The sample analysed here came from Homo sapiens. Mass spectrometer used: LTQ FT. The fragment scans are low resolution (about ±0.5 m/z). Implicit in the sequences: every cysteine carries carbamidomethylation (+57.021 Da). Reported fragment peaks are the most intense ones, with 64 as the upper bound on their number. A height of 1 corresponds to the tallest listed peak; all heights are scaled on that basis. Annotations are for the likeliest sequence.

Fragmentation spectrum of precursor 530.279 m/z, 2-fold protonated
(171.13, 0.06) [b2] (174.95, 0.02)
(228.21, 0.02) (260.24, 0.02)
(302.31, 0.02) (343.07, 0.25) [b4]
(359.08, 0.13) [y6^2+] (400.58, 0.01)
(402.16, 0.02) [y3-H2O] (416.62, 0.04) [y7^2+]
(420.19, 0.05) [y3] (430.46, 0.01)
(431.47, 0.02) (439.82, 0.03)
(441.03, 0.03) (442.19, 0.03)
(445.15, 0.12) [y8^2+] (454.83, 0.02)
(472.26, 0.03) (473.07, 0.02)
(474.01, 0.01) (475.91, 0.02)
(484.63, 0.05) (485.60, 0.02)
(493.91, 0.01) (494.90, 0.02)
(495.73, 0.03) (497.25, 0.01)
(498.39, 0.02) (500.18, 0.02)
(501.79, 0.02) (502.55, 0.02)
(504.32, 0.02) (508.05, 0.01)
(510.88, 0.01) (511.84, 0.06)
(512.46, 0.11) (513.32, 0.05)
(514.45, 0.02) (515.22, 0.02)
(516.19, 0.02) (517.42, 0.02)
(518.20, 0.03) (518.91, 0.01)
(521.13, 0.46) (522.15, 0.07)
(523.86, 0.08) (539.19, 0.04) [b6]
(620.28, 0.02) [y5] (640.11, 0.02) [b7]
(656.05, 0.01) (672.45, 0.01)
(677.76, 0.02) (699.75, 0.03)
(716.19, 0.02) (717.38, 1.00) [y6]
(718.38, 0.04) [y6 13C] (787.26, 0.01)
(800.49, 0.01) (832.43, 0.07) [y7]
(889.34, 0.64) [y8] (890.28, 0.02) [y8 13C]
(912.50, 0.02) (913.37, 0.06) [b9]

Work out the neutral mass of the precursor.
Mass (neutral) 1058.543 Da, computed as (m/z − 1.00728) × 2.

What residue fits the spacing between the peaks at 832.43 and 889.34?
Spacing 56.91 -> glycine (G), residue mass 57.02.

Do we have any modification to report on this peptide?
Modifications to report: none.

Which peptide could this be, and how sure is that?
- GIGDPVTCLK (0.99)

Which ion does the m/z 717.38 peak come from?
m/z 717.38 corresponds to y6, i.e. the last 6 residues (PVTCLK), charge 1+.

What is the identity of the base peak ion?
For m/z 717.38, the assignment is y6: the last 6 residues (PVTCLK), charge 1+.

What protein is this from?
Defensin beta 4A (DEFB4A, O15263), residues 24 to 33.